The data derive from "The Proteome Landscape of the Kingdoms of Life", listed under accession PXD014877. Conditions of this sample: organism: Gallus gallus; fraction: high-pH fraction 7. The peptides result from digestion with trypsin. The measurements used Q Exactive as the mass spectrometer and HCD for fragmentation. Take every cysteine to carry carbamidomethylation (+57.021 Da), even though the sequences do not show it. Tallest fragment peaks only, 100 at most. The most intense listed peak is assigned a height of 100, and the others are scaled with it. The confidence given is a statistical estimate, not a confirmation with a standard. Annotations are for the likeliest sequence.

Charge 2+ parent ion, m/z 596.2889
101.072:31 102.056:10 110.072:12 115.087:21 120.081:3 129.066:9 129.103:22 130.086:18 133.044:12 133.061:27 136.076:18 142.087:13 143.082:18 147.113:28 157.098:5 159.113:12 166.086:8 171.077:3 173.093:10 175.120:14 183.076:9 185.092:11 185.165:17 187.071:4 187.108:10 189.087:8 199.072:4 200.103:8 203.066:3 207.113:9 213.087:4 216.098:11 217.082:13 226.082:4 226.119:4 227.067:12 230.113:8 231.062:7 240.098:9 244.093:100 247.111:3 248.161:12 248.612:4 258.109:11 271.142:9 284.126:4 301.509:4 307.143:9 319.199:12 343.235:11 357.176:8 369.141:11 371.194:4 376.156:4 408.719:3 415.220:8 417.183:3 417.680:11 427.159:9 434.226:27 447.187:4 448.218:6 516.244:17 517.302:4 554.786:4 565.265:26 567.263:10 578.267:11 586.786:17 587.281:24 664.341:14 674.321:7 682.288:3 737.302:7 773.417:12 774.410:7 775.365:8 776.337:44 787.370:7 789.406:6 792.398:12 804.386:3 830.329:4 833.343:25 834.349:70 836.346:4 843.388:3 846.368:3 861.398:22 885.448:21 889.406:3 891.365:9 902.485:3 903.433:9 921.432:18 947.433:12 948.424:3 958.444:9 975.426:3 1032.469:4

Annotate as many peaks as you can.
[(147.113, "y1 +K"), (248.161, "y2 +T"), (319.199, "y3 +A"), (434.226, "y4 +N[Deamidated]"), (565.265, "y5 +M"), (664.341, "y6 +V"), (792.398, "y7 +Q"), (921.432, "y8 +E"), (143.082, "b2 +AA"), (271.142, "b3 +Q"), (129.103, "y1-H2O"), (130.086, "y1-NH3"), (775.365, "y7-NH3"), (903.433, "y8-H2O"), (1032.469, "y9-NH3"), (516.244, "y9-H2O 2+"), (115.087, "a2"), (587.281, "precursor-H2O 2+"), (357.176, "EQV internal"), (417.183, "VMN[Deamidated]A internal"), (101.072, "immonium Q"), (102.056, "immonium E")]

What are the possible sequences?
AAQEQVMN[Deamidated]ATK
Reliability: 99%

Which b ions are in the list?
b2 and b3.

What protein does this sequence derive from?
DnaJ homolog subfamily C member 2 (DNAJC2, A0A8V0Y6K2, Gallus gallus), residues 619 to 629.

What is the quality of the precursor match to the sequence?
We calculate m/z 596.2873, so the error is +2.6 ppm.